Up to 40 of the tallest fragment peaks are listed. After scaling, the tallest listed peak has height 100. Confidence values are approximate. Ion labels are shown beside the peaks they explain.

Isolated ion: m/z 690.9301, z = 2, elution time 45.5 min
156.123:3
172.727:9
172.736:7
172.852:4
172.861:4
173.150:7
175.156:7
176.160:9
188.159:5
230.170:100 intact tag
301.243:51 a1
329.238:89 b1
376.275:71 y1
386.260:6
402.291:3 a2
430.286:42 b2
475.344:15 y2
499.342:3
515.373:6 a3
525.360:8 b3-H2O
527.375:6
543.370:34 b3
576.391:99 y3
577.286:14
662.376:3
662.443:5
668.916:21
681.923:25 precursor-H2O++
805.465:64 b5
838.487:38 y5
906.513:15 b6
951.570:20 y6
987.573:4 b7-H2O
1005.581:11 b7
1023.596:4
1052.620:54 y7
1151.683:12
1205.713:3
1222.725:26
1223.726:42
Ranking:
  [TMT6plex]-VTLFDTVK[TMT6plex] [0.98]
Elemental formula: C59[13C]8H111N11[15N]2O17; Error: +1.9 ppm; Protein: FprA family A-type flavoprotein (DQK91_13865, A0A6P1ZEH7); Position in protein: 45-52; Order not fixed by the main ion series: F4-D5

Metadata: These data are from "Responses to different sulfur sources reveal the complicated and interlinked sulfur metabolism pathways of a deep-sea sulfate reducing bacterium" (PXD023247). The sample was taken from Oceanidesulfovibrio marinus. Experimental condition: run type: fraction series; strain: CS1; material: cells. Proteolysis: trypsin. Note that the data were acquired on Q Exactive Plus with HCD fragmentation.